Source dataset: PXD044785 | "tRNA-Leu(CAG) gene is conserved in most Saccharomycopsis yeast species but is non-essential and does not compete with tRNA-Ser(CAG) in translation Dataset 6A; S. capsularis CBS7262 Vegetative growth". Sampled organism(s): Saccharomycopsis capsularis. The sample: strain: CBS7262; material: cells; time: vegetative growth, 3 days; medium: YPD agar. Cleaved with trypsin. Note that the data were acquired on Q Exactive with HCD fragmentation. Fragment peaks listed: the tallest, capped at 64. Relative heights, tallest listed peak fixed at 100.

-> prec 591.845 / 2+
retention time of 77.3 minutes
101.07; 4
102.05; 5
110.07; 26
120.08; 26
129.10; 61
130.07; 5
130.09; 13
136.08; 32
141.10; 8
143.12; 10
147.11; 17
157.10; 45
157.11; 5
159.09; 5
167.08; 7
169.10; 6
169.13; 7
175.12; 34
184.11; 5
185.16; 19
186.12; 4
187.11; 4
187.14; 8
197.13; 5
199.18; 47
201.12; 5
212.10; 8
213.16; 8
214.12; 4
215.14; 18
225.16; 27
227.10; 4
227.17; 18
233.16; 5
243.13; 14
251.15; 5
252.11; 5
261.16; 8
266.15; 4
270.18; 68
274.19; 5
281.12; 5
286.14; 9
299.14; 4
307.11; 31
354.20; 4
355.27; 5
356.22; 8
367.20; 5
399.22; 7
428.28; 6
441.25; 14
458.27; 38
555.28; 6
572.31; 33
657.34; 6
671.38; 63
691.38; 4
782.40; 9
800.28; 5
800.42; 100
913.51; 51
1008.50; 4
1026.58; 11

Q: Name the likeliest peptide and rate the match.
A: GVLIEVNPSVR
Est. probability: 99%

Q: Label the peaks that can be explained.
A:
- y7, 800.42
- b3, 270.18
- y6, 671.38
- a2, 129.10
- y8, 913.51
- int(LI-CO), 199.18
- b2, 157.10
- y4, 458.27
- y1, 175.12
- y5, 572.31
- int(VL-CO), 185.16
- int(LI), 227.17
- int(IE-CO), 215.14
- int(IE), 243.13
- y4-NH3, 441.25
- y9, 1026.58
- int(NP), 212.10
- int(LIE), 356.22
- int(VL), 213.16
- y5-NH3, 555.28
- int(SV-H2O), 169.10
- y1-H2O, 157.11
- y2, 274.19
- int(NP-CO), 184.11
- int(NPS-H2O), 281.12
- immonium E, 102.05
- int(NPS), 299.14
- int(VN-CO), 186.12
- int(SV), 187.11
- int(VN), 214.12

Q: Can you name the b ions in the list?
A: b2 and b3.

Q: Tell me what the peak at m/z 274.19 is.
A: Peak at m/z 274.19, assigned y2: the last 2 residues (VR), charge 1+.

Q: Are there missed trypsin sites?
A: Zero missed sites.

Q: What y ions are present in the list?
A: y1, y2, y4, y5, y6, y7, y8 and y9.